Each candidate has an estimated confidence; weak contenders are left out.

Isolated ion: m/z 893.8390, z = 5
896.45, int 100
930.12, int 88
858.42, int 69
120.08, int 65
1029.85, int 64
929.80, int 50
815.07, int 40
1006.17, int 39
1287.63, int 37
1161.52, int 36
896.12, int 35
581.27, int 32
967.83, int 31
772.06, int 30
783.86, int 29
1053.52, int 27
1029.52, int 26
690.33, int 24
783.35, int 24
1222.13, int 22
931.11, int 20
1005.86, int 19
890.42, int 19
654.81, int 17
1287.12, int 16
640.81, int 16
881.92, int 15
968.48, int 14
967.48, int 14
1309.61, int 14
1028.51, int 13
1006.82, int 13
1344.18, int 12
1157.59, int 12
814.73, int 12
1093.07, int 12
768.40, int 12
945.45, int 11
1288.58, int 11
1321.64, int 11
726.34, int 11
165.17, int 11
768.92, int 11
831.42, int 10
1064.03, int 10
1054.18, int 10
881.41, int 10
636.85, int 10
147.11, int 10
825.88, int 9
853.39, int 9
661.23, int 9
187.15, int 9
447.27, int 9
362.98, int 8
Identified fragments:
- 147.11: y1 +K
- 1064.03: y18++
- 814.73: y21+++ +EEG
- 1287.12: y22++ +M
- 858.42: y22+++
- 896.12: y23+++ +I
- 929.80: y24+++ +T
- 967.48: y25+++ +L
- 1029.52: y27+++ +AD
- 945.45: b8
- 1161.52: b10 +TD
- 581.27: b10++
- 654.81: b11++ +F
- 690.33: b12++ +A
- 783.35: b14++ +AD
- 890.42: b16++ +LT
- 1028.51: b9-H2O
- 881.41: b16-H2O++
- 120.08: immonium F
- 783.86: b14++ 13C
- 881.92: b16-H2O++ 13C
- 896.45: y23+++ 13C
- 1029.85: y27+++ 13C
Likeliest peptide: LGFDHIFDTDFAADLTIMEEGSEFLDRLTRYLNGDQTAK
Confidence in the match: highly likely, 90%
Runners-up: nothing close
Mods: none | Elemental formula: C198H298N50O66S | Precursor mass error: +8.2 ppm | Intensity explained: 54% | Cleavages seen: 11 of 38 | Protein: NADH:ubiquinone oxidoreductase (C3Y92_00840, A0A4V0YQC9) | Precursor neutral mass: 4464.159 Da | Order not shown by the fragments: L1-D8, T9-D10, A13-D14, E19-G21, S22-A38

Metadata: Sample details: material: cells; genotype: wild type; treatment: electron donor: ethanol; dose: 20 mM; medium: sulfate basal medium with cobalt and vitamin B12; time: mid-exponential phase. Digestion protease: trypsin. Acquired on Orbitrap Exploris 480 with HCD.